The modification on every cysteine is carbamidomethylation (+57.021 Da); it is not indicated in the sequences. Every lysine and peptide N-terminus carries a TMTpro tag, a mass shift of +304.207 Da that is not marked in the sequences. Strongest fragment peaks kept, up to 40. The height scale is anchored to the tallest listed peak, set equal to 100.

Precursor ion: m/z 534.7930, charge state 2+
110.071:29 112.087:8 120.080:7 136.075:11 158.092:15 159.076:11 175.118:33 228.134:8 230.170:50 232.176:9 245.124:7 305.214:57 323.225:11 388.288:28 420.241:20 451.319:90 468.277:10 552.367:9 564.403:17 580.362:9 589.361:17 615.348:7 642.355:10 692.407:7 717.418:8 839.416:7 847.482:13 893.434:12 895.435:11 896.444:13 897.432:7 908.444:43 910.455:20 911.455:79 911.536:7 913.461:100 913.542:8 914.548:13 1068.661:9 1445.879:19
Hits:
  GGLGMSSR (confidence 85%)
  anything else (confidence 15%)
Modifications: only the fixed ones
Monoisotopic mass: 1067.5718 Da
Mass error: -0.3 ppm
Source protein: Rho guanine nucleotide exchange factor 1 (Arhgef1, Q61210)
Residues: 301-308
Organism: Mus musculus
Residues the ladder does not order: G1-G4, M5-S7
What each peak is: imm. R-NH3 at 112.087, y1-NH3 at 158.092, y1 at 175.118, y2-NH3 at 245.124, whole tag at 305.214, b4 at 589.361

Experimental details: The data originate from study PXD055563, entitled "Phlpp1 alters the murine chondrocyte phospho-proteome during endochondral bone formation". Source organism: Mus musculus. Experimental condition: material: chondrocytes; extract: total protein (unenriched); fraction: 05. The digest was prepared with trypsin. Instrument: Orbitrap Fusion Lumos.